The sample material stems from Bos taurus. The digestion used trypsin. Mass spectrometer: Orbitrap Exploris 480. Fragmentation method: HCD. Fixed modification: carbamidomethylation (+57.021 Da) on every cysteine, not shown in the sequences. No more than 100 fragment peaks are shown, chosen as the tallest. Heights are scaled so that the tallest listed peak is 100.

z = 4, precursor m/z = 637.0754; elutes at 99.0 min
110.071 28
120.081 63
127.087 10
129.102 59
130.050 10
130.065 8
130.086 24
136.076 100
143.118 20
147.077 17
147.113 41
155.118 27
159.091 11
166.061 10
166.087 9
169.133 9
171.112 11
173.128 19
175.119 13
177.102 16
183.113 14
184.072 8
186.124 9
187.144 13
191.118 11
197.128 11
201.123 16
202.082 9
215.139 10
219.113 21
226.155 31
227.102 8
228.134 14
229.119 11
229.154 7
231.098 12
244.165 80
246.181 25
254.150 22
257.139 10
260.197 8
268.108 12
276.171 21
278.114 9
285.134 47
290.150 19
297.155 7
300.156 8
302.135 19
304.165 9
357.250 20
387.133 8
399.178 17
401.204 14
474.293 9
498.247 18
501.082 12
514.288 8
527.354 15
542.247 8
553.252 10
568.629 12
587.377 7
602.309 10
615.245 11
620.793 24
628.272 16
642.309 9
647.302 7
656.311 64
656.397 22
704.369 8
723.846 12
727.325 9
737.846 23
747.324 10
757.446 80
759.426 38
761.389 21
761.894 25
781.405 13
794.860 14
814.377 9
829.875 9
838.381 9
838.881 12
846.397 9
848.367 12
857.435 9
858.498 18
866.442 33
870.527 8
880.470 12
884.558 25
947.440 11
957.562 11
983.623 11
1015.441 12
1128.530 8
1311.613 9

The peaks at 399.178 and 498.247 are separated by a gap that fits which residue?
The step is 99.069; valine (V) has residue mass 99.068 and matches it.

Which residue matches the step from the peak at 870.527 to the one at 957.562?
The match is serine (S): gap 87.035, residue mass 87.032.

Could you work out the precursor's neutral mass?
Neutral mass = 4 × (m/z − 1.00728) = 2544.272 Da.

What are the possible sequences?
1) FHNVKPECLDAYNSLTEAVLPK, 99%

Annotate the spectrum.
y(1) at 147.113, y(2) at 244.165, y(3) at 357.250, y(5) at 527.354, y(6) at 656.397, y(7) at 757.446, y(8) at 870.527, y(9) at 957.562, b(2) at 285.134, b(3) at 399.178, b(4) at 498.247, b(10)++ at 620.793, b(11) at 1311.613, b(11)++ at 656.311, b(12)++ at 737.846, b(13)++ at 794.860, b(14)++ at 838.381, y(1)-H2O at 129.102, y(1)-NH3 at 130.086, y(2)-H2O at 226.155, b(11)-H2O++ at 647.302, b(14)-NH3++ at 829.875, a(2) at 257.139, AV-CO internal at 143.118, AV internal at 171.112, SL-CO internal at 173.128, SL-H2O internal at 183.113, NS-H2O internal at 184.072, LT-CO internal at 187.144, LT-H2O internal at 197.128, SL internal at 201.123, NS internal at 202.082, LT internal at 215.139, PE internal at 227.102, LD internal at 229.119, TE internal at 231.098, YN internal at 278.114, LDA internal at 300.156, TEA internal at 302.135, PEC internal at 387.133, TEAV internal at 401.204, PECLD internal at 615.245, Imm-H at 110.071, Imm-F at 120.081, Imm-Y at 136.076, b(14)++ M+1 at 838.881